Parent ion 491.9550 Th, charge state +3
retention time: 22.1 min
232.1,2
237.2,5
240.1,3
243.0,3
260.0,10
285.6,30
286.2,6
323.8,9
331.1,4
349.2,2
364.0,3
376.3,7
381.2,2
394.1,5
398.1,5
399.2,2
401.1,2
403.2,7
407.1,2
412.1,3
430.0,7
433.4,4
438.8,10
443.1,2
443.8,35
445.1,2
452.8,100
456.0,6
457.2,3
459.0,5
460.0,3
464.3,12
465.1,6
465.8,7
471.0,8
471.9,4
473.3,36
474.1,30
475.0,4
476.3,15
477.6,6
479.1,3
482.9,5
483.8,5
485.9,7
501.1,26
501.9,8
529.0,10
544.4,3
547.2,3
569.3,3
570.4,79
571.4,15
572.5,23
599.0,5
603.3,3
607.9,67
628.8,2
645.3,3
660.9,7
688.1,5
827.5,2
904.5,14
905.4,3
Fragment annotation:
- 376.3: y1 +K[+229.1629]
- 473.3: y2 +P
- 570.4: y3 +P
- 285.6: y3++
- 464.3: y4++ +K[+229.1629]
- 529.0: y5++ +E
- 572.5: y6++ +S
- 607.9: y7++ +A
- 260.0: b2 +VC[+57.0215]
- 331.1: b3 +A
- 547.2: b5 +SE
- 904.5: b6 +K[+229.1629]
- 452.8: b6++
- 501.1: b7++ +P
- 443.8: b6-H2O++
- 232.1: a2
- 571.4: y3 isotope
- 905.4: b6 isotope
Leading candidate: VC[+57.0215]ASEK[+229.1629]PPK[+229.1629]
How sure: 0.99
Theoretical neutral mass: 1472.8427 Da
Mass error: +0.3 ppm
Matched intensity: 66%
Cleavages seen: 7 of 8
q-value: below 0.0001
Source protein: Ubiquitin carboxyl-terminal hydrolase 5 (USP5, P45974)
Residues: 837-845
Protein's organism: Homo sapiens
Residues the ladder does not order: V1-C2

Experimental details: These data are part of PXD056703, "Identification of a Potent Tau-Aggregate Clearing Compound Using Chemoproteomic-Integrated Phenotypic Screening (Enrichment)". Sample organism: Homo sapiens. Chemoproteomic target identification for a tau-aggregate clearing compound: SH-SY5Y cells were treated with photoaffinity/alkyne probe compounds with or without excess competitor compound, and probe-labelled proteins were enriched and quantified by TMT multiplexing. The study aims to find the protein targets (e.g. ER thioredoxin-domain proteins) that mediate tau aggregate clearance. The sample: strain: SH-SY5Y; material: cell lysate; extract: streptavidin enrichment of probe-labelled proteins. The proteins underwent trypsin digestion. Setup: Orbitrap Fusion Lumos, CID. Fragment tolerance: 0.5 m/z.